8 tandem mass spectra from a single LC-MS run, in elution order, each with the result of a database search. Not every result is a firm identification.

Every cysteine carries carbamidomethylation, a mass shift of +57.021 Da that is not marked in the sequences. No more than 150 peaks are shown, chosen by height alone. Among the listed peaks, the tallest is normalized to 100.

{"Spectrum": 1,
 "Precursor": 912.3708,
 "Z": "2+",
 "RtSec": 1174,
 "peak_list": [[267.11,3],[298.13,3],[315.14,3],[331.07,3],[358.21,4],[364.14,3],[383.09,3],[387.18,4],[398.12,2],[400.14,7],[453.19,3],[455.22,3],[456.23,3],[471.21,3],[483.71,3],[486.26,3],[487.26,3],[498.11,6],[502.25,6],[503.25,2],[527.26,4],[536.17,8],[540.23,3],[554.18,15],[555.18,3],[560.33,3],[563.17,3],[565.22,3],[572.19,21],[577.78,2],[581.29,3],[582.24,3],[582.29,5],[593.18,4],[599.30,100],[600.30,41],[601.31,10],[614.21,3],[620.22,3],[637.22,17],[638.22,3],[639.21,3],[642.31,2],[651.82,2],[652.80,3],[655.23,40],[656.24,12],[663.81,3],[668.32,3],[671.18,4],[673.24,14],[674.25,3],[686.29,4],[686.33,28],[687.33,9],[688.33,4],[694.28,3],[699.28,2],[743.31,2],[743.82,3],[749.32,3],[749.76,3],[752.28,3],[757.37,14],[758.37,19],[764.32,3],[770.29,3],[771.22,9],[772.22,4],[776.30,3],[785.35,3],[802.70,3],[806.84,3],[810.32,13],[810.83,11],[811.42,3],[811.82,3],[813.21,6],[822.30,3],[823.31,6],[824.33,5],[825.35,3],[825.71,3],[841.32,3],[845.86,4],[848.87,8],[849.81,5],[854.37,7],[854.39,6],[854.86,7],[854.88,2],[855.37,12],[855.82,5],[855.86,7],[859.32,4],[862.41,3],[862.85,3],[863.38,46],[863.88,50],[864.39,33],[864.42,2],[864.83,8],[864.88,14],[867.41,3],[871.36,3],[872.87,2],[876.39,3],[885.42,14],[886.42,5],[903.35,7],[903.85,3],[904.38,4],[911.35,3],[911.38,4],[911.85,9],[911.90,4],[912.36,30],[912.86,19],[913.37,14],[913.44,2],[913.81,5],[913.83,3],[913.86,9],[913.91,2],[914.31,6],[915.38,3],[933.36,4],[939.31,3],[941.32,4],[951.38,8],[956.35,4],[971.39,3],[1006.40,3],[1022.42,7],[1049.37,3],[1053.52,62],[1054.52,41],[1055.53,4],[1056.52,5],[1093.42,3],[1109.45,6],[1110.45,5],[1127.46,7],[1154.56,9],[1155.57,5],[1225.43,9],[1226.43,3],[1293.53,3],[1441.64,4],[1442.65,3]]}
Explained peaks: y4 = 502.25; y5 = 599.30; y6 = 686.33; y7 = 757.37; y8 = 885.42; y10 = 1053.52; y10^2 = 527.26; y11 = 1154.56; y11^2 = 577.78; y13^2 = 663.81; y14 = 1441.64; y15^2 = 785.35; b3 = 383.09; b4 = 498.11; b7 = 771.22; b9 = 939.31; b12 = 1225.43; y3-18 = 387.18; y5-18 = 581.29; y6-18 = 668.32; y8-18 = 867.41; b4-98 = 400.14; b6-98 = 572.19; b7-98 = 673.24; b8-98 = 770.29; b9-98 = 841.32; b10-18 = 1049.37; b12-98 = 1127.46; parent-98^2 = 863.38; parent-18^2 = 903.35; parent^2 = 912.36; int. PAQAS = 455.22; y4 13C = 503.25; y5 13C = 600.30; y5 13C2 = 601.31; y6 13C = 687.33; y6 13C2 = 688.33; b7 13C = 772.22; parent-98^2 13C = 863.88; parent-98^2 13C2 = 864.39; y8 13C = 886.42; parent-18^2 13C = 903.85; parent^2 13C = 912.86; parent^2 13C2 = 913.37; y10 13C = 1054.52; y11 13C = 1155.57; b12 13C = 1226.43; y14 13C = 1442.65
Best hit: S[Phospho]SQDGDTPAQASPPEEK
Probability correct: 0.55
Runners-up: SS[Phospho]QDGDTPAQASPPEEK (0.45)
The site of the modification is ambiguous.
Precursor neutral mass: 1822.727 Da

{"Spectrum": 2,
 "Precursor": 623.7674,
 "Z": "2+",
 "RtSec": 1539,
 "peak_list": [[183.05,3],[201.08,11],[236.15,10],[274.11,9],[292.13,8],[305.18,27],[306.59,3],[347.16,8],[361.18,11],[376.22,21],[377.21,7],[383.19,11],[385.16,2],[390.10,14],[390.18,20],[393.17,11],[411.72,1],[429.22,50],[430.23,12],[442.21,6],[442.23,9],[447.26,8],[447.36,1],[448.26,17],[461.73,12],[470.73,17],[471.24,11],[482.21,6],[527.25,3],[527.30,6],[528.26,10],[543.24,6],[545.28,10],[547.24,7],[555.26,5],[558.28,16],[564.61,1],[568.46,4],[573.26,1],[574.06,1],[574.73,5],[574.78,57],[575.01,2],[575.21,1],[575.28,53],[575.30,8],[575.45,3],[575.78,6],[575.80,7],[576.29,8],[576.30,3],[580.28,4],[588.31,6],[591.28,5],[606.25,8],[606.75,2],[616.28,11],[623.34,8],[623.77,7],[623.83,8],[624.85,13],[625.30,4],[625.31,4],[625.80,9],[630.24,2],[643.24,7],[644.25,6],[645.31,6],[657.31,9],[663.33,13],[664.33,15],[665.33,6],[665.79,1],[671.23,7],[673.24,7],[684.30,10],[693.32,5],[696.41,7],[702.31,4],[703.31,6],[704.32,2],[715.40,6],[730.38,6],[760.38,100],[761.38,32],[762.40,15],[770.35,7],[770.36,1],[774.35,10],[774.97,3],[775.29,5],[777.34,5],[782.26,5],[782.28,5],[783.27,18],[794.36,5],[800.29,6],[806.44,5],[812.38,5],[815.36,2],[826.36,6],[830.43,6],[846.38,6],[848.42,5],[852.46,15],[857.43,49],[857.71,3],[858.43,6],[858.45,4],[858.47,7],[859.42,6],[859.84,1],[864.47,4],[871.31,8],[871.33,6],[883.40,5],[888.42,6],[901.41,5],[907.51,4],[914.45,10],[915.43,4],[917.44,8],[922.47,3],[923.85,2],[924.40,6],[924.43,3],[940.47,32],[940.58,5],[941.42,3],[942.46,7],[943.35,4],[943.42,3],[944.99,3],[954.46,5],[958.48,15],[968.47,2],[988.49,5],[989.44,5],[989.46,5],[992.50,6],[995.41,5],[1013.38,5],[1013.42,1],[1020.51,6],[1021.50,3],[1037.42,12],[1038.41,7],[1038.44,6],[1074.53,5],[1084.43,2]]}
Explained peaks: y3 = 305.18; y4 = 376.22; y5 = 447.26; y7 = 663.33; y8 = 760.38; y9 = 857.43; y9^2 = 429.22; y10 = 1038.44; b3 = 390.10; b6 = 671.23; b7 = 800.29; b8 = 871.33; b10 = 1013.38; y6-18 = 558.28; y7-18 = 645.31; y10-98 = 940.47; y10-98^2 = 470.73; b3-98 = 292.13; b6-98 = 573.26; b7-98 = 702.31; b7-18 = 782.28; b7-17 = 783.27; b10-98 = 915.43; b10-18 = 995.41; a6 = 643.24; parent-98^2 = 574.78; int. PSEAAA = 527.25; parent-98^2 13C = 575.28; parent-98^2 13C2 = 575.78; a6 13C = 644.25; y8 13C = 761.38; y9 13C = 858.43
Best hit: [Gln->pyro-Glu]-QPT[Phospho]PPSEAAASK
Probability correct: 0.99
Runners-up: none found
Precursor neutral mass: 1245.520 Da

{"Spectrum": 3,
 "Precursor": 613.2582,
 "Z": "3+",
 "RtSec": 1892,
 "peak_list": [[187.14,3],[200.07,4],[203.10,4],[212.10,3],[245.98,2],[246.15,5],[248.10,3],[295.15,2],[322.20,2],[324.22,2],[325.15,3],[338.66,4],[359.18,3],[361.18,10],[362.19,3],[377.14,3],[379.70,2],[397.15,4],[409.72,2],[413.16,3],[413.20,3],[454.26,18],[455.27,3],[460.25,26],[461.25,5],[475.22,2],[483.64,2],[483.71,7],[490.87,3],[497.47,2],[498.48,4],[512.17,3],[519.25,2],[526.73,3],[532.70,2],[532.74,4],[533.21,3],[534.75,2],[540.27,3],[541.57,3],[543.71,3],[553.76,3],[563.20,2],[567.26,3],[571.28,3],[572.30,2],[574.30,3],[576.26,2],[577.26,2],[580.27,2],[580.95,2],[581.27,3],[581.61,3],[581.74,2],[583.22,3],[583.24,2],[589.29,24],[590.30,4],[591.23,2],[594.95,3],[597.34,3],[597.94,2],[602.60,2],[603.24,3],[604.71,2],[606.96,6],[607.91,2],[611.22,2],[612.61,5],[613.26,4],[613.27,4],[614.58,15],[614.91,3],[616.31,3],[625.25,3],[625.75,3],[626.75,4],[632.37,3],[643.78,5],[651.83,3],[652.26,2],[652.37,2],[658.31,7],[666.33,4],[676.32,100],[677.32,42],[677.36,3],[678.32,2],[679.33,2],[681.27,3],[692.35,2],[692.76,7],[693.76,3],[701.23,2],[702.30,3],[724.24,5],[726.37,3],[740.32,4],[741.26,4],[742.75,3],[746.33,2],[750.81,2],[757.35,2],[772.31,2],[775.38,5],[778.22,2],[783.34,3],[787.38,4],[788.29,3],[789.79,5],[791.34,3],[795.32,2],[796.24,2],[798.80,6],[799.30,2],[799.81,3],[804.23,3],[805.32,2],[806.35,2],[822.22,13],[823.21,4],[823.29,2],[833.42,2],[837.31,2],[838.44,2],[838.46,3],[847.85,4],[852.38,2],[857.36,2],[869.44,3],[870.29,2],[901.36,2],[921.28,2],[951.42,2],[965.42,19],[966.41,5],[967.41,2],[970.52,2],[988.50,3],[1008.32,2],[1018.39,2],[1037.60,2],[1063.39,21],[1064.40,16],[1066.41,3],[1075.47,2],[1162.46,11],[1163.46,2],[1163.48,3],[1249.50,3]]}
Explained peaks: y2 = 246.15; y3 = 361.18; y4 = 460.25; y5 = 589.29; y5^2 = 295.15; y6 = 676.32; y6^2 = 338.66; y7 = 775.38; y12^2 = 692.76; y14^2 = 798.80; b4 = 454.26; b6 = 666.33; b9 = 1063.39; b10 = 1162.46; b10^2 = 581.74; b11 = 1249.50; b11^2 = 625.25; y5-18 = 571.28; y6-18 = 658.31; y12-98^2 = 643.78; y14-18^2 = 789.79; y15-98^2 = 806.35; b9-98 = 965.42; b10-98^2 = 532.74; b11-98^2 = 576.26; b14-17^2 = 788.29; b15-98^2 = 783.34; y3 13C = 362.19; b4 13C = 455.27; y4 13C = 461.25; y5 13C = 590.30; b11^2 13C = 625.75; y6 13C = 677.32; y14^2 13C = 799.30; y14^2 13C2 = 799.81; b9-98 13C = 966.41; b9-98 13C2 = 967.41; b9 13C = 1064.40; b10 13C = 1163.46
Best hit: KIPDPDS[Phospho]DDVSEVDAR
Probability correct: 0.99
Runners-up: none found
Precursor neutral mass: 1836.753 Da

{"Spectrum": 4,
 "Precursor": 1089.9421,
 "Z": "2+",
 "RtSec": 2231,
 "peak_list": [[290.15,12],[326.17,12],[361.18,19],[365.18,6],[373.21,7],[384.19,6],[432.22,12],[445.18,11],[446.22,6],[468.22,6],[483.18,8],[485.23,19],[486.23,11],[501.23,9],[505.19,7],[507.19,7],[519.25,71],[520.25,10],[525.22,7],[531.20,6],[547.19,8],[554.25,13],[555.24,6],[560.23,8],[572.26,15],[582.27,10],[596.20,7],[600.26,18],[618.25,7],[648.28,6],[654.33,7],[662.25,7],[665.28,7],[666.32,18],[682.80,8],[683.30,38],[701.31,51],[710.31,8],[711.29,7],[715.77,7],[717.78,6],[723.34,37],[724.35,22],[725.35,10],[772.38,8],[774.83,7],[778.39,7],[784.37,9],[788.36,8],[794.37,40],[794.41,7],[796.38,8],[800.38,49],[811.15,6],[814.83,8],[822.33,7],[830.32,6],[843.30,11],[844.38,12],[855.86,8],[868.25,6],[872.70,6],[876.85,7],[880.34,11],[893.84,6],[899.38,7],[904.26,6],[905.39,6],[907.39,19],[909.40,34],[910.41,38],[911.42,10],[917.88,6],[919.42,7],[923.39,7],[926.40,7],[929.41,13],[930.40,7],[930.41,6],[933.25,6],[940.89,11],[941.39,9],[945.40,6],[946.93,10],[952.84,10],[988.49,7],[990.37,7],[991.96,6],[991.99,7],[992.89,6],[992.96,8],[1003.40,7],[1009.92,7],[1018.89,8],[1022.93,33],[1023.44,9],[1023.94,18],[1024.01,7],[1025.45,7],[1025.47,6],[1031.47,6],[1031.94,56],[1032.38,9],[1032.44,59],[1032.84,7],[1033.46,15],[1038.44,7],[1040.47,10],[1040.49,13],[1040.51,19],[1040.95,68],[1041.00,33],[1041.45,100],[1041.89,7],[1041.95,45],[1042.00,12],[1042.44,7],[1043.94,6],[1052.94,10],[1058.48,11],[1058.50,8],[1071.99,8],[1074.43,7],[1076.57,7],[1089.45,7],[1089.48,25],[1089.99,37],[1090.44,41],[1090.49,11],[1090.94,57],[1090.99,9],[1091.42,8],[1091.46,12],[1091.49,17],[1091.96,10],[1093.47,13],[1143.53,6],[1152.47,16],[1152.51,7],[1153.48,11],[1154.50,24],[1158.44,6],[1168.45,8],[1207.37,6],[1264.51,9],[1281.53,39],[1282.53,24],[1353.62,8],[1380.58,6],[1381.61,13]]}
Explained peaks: y3 = 361.18; y4 = 432.22; y5 = 519.25; y6 = 666.32; y7 = 723.34; y8 = 794.37; y9 = 909.40; y10 = 1038.44; y11 = 1152.47; y12 = 1281.53; y13 = 1380.58; y17^2 = 855.86; y5-18 = 501.23; y12-17 = 1264.51; y19-18^2 = 940.89; b6-98 = 485.23; b7-98 = 572.26; b8-98 = 701.31; b9-98 = 800.38; b9-18 = 880.34; b10-98 = 929.41; parent-98^2 = 1040.95; b6-98 13C = 486.23; y5 13C = 520.25; y9 13C = 910.41; y9 13C2 = 911.42; b10-98 13C = 930.41; y19-18^2 13C = 941.39; parent-98^2 13C = 1041.45; parent-98^2 13C2 = 1041.95; y11 13C = 1153.48; y12 13C = 1282.53
Best hit: S[Phospho]LSTGGSEVENEDAGFSAADR
Probability correct: 0.60
Runners-up: SLST[Phospho]GGSEVENEDAGFSAADR (0.15); SLS[Phospho]TGGSEVENEDAGFSAADR (0.15); SLSTGGS[Phospho]EVENEDAGFSAADR (0.10)
The site of the modification is ambiguous.
Precursor neutral mass: 2177.870 Da

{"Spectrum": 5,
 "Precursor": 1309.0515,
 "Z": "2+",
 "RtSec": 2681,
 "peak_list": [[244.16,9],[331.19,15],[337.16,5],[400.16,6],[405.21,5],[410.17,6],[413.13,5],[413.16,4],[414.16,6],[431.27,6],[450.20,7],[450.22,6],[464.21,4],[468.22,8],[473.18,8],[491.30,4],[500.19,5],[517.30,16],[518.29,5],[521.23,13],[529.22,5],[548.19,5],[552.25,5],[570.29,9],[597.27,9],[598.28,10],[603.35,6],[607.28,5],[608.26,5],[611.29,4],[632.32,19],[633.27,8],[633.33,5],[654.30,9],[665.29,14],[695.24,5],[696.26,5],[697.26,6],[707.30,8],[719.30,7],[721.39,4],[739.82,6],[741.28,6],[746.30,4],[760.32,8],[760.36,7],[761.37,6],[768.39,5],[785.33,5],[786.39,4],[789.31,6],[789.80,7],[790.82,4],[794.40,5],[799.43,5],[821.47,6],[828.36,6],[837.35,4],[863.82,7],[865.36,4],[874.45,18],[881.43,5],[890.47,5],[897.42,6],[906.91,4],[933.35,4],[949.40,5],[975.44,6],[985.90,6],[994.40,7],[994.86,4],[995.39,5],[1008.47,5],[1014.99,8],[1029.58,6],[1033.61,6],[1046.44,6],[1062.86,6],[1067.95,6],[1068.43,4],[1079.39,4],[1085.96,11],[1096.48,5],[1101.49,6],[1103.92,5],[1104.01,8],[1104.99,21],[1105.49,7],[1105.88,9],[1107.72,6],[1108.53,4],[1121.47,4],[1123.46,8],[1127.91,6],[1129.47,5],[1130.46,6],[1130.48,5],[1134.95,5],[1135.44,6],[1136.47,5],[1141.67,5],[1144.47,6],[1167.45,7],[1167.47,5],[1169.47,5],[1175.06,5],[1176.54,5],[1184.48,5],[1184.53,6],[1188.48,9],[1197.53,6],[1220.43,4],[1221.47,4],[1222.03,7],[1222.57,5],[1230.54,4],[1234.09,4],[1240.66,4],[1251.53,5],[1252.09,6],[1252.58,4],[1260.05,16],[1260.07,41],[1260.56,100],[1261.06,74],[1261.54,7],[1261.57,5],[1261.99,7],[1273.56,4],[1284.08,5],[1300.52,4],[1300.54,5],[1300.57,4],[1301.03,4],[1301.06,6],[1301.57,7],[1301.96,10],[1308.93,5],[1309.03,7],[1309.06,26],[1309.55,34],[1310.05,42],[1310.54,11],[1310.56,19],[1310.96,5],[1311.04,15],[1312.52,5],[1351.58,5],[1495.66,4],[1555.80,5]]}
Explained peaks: y2 = 244.16; y3 = 331.19; y5 = 517.30; y6 = 632.32; y8 = 874.45; y20^2 = 1104.01; b4 = 548.19; b5 = 695.24; b7 = 865.36; b8 = 994.40; y11-17 = 1176.54; b4-98 = 450.20; b5-98 = 597.27; b6-98 = 654.30; b11-98 = 1197.53; b13-98^2 = 707.30; b15-17^2 = 863.82; b20-18^2 = 1134.95; b20-17^2 = 1135.44; parent-98^2 = 1260.07; parent-17^2 = 1300.54; int. DHF = 400.16; y6 13C = 633.33; parent-98^2 13C = 1260.56; parent-98^2 13C2 = 1261.06; parent-98^2 13C3 = 1261.57; parent-17^2 13C = 1301.06
Best hit: S[Phospho]KDHFGLEGDEESTMLEDSVSPK
Probability correct: 0.98
Runners-up: none found
Precursor neutral mass: 2616.088 Da

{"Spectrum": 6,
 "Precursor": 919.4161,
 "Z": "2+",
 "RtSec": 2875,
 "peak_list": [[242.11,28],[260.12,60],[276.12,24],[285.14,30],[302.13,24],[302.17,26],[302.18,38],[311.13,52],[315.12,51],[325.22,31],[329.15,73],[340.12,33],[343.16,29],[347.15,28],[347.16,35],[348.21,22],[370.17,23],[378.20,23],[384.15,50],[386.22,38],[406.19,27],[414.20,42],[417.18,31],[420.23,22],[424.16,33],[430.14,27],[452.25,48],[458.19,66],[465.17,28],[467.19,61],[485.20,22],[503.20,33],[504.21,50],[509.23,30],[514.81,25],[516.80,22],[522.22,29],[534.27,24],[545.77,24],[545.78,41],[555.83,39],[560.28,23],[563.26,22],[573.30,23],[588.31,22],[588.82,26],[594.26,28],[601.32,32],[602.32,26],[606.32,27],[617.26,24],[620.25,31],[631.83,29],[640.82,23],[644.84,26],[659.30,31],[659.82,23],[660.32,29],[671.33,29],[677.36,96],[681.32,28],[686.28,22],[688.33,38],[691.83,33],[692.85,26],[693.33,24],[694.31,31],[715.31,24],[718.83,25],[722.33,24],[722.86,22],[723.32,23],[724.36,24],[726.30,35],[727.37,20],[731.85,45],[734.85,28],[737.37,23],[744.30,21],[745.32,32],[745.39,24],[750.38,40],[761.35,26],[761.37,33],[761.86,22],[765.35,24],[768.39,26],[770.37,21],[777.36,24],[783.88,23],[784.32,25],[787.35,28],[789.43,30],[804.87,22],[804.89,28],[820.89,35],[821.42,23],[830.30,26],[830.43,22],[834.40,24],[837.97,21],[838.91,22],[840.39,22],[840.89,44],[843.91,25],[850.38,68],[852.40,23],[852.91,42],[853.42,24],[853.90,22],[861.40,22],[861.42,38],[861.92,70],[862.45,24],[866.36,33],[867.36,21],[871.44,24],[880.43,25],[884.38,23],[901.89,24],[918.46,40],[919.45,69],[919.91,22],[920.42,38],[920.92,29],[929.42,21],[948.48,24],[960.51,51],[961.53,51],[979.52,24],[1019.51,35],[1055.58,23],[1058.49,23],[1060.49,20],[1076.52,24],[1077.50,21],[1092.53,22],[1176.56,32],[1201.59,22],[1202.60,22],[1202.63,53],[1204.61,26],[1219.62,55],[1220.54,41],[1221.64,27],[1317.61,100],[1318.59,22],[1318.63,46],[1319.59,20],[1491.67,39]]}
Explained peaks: y7 = 866.36; y9 = 1076.52; y11 = 1220.54; y12 = 1317.61; y12^2 = 659.30; y14 = 1491.67; y16^2 = 840.39; b3 = 260.12; b4 = 347.16; y3-98 = 302.17; y7-98 = 768.39; y9-18 = 1058.49; y12-98 = 1219.62; b3-18 = 242.11; b4-18 = 329.15; b6-18 = 503.20; b9-18 = 744.30; b16-98^2 = 761.37; b17-98^2 = 804.89; y16^2 13C = 840.89; y7 13C = 867.36
Best hit: SATSSSPGSPLHSLET[Phospho]SL
Probability correct: 0.45
Runners-up: SATSSSPGSPLHS[Phospho]LETSL (0.25); SATSSSPGS[Phospho]PLHSLETSL (0.20); SATSSSPGSPLHSLETS[Phospho]L (0.10)
The site of the modification is ambiguous.
Precursor neutral mass: 1836.818 Da

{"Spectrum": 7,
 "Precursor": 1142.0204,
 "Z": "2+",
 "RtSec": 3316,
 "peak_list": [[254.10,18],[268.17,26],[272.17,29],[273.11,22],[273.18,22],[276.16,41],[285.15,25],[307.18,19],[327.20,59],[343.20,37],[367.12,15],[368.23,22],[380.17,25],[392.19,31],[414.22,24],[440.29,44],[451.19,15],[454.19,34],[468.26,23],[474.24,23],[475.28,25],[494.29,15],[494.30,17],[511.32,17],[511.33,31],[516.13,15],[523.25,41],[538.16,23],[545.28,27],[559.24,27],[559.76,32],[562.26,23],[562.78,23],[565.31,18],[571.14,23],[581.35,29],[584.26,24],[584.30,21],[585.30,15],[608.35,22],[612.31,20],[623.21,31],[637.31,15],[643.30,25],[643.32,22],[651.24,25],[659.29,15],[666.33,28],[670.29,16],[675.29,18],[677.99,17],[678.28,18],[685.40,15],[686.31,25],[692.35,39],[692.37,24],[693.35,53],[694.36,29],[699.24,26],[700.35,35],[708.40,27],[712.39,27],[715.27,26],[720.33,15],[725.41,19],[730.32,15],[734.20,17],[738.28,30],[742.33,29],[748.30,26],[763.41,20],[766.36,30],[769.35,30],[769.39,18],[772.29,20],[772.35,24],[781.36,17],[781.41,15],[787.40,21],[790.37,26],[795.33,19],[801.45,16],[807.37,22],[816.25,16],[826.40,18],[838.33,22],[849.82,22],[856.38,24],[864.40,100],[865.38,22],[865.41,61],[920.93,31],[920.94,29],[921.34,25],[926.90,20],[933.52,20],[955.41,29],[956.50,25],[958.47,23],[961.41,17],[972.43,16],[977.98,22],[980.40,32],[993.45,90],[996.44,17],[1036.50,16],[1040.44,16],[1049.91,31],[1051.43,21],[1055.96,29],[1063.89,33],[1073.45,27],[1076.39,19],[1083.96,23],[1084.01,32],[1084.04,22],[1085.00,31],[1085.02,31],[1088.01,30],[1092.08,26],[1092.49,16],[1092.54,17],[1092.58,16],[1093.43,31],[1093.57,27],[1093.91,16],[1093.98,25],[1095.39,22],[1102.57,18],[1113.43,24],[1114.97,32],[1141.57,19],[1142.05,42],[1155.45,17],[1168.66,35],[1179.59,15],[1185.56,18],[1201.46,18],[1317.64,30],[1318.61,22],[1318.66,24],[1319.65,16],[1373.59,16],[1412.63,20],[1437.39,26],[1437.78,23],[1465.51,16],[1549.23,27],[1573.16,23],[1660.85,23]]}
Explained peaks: y2 = 272.17; y3 = 343.20; y4 = 474.24; y5 = 545.28; y6 = 692.35; y7 = 807.37; y8 = 864.40; y9 = 993.45; y10 = 1092.49; y12 = 1317.64; b3 = 327.20; b4 = 440.29; b5 = 511.33; b7 = 712.39; y7-17 = 790.37; b5-17 = 494.29; b6-17 = 608.35; b8-18 = 781.41; b11-98 = 1093.57; y8 13C = 865.41
Best hit: NVLLANSSS[Phospho]PQVEGDFAMAPR
Probability correct: 0.75
Runners-up: NVLLANSS[Phospho]SPQVEGDFAMAPR (0.20)
The site of the modification is ambiguous.
Precursor neutral mass: 2282.026 Da

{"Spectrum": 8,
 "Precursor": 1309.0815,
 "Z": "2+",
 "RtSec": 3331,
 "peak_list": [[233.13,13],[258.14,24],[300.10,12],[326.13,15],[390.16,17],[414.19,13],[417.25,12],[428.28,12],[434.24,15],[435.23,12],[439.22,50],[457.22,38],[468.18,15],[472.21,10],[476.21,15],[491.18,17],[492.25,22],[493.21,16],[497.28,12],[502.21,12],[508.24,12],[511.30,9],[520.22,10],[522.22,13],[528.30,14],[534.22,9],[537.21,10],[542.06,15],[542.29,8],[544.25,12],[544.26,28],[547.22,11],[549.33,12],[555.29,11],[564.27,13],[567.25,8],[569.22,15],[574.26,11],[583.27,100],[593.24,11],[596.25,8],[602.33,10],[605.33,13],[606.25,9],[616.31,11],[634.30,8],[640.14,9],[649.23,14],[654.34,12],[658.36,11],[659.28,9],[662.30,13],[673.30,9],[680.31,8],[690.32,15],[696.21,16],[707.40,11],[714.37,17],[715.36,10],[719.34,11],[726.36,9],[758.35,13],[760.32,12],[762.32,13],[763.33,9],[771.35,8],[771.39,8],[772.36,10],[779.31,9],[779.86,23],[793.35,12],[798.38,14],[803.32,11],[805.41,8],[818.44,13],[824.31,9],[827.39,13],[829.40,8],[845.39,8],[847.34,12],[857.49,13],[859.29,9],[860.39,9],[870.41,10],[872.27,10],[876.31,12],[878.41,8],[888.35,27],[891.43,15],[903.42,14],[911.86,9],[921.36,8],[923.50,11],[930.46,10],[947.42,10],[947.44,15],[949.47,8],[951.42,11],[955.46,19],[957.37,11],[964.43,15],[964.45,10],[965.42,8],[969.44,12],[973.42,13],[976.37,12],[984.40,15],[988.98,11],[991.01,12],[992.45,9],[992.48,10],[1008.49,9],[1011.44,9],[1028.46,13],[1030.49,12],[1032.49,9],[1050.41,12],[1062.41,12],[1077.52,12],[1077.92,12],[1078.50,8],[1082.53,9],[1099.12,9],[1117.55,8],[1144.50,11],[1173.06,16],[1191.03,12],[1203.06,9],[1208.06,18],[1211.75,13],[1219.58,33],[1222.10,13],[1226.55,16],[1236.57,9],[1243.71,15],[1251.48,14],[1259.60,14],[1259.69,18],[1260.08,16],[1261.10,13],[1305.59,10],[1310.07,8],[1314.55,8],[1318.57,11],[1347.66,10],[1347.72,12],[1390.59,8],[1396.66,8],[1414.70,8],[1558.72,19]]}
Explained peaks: y4 = 434.24; y8 = 888.35; y10 = 1062.41; b4 = 457.22; b5 = 544.26; b7 = 714.37; b8 = 771.39; y9-18 = 957.37; y10-98 = 964.43; y11-98 = 1077.52; y13-98 = 1219.58; y15-98 = 1347.66; y21-98^2 = 903.42; y23-18^2 = 1028.46; b4-18 = 439.22; b6-18 = 583.27
Best hit: [Acetyl]-AETLSGLGDSGAAGAAALSSASS[Phospho]ETGTR
Probability correct: 0.55
Runners-up: [Acetyl]-AETLSGLGDSGAAGAAALSSAS[Phospho]SETGTR (0.30)
The site of the modification is ambiguous.
Precursor neutral mass: 2616.148 Da

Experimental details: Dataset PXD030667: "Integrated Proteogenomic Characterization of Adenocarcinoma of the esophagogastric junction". organism=Homo sapiens. Proteolysis: trypsin. Measured on autoflex.